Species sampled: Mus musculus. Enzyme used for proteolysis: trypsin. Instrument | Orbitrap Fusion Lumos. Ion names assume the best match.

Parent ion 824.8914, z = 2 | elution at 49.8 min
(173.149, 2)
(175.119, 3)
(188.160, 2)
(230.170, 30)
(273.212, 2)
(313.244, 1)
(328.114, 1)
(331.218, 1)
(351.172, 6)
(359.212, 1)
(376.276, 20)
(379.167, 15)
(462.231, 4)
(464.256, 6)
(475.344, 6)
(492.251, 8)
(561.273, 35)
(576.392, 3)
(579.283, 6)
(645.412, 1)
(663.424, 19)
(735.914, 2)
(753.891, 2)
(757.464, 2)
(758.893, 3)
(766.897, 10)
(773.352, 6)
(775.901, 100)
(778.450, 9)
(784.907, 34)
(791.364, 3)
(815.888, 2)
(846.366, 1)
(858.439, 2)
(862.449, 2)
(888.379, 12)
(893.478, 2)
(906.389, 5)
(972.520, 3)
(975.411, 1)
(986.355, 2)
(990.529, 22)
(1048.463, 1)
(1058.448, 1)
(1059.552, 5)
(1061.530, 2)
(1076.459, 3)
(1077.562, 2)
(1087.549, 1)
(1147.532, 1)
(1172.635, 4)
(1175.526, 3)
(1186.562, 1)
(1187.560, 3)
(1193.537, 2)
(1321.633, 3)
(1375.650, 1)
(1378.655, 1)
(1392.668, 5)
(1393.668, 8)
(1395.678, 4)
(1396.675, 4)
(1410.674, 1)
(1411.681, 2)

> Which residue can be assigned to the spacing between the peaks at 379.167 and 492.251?
A residue mass of 113.084, that of leucine or isoleucine (L/I), matches the observed gap of 113.084.

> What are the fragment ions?
775.901 precursor-H3PO4++, 561.273 b3-H3PO4, 230.170 cleaved tag, 990.529 y7, 376.276 y1, 663.424 y4, 379.167 b1, 888.379 b6-H3PO4, 778.450 y5, 492.251 b2, 773.352 b5-H3PO4, 475.344 y2, 464.256 a2, 351.172 a1, 1059.552 y8-H3PO4, 1172.635 y9-H3PO4, 576.392 y3, 1076.459 b8-H3PO4, 1175.526 b9-H3PO4, 972.520 y7-H2O, 815.888 precursor-H2O++, 986.355 b6, 893.478 y6, 975.411 b7-H3PO4, 328.114 PDD internal, 645.412 y4-H2O

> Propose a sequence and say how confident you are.
[TMT6plex]-C[Methylthio]LS[Phospho]PDDSTVK[TMT6plex], 0.99

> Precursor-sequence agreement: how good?
The mass error is +1.7 ppm, as the calculated m/z is 824.8900.

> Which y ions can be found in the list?
y1, y2, y3, y4, y5, y6 and y7.

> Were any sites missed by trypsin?
Zero.